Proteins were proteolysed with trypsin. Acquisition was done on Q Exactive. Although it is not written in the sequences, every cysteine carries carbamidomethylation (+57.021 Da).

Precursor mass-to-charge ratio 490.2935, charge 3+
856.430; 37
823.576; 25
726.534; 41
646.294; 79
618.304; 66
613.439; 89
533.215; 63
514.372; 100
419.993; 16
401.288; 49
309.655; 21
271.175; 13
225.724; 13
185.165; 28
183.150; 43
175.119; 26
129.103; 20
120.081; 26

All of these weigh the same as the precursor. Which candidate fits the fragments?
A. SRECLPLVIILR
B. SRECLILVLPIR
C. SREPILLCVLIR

Answer: A (SRECLPLVIILR). Compare the matched b and y ions: 9 for A, 4 for B and 2 for C.

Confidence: 0.99
Fragment matches: y1 = 175.119, y2-NH3 = 271.175, y3 = 401.288, y4 = 514.372, b4 = 533.215, y5 = 613.439, a5 = 618.304, b5 = 646.294, y6 = 726.534, y7 = 823.576, b7 = 856.430